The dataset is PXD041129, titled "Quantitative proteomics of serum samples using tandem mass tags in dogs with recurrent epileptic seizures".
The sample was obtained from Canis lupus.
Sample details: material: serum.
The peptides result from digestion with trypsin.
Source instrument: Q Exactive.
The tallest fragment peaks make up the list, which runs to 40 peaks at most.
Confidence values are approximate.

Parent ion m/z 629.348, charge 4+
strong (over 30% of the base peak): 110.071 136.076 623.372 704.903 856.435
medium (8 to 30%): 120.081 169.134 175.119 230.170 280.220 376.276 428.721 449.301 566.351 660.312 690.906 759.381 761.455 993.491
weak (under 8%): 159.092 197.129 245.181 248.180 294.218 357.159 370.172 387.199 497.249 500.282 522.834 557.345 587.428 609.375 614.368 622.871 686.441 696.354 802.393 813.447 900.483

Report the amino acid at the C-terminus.
The residue is arginine (R).

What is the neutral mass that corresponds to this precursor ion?
2513.363 Da, the result of (m/z minus 1.00728) times 4.

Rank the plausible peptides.
(tmt)-K(tmt)PVNFSNYIHPVC(cam)LPDR
Est. probability: 99%
Other contenders: -

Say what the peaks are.
imm(H) 110.071, imm(F) 120.081, imm(Y) 136.076, int(PV-CO) 169.134, y1 175.119, int(PV) 197.129, intact tag 230.170, b1^2 294.218, int(PVC(cam)) 357.159, y3-NH3 370.172, y3 387.199, y7^2 428.721, b4^2 449.301, y8^2 497.249, y4 500.282, b5^2 522.834, b6-H2O^2 557.345, b6^2 566.351, b1 587.428, b7-H2O^2 614.368, b7^2 623.372, y5 660.312, b8^2 704.903, y6 759.381, y7 856.435, y8 993.491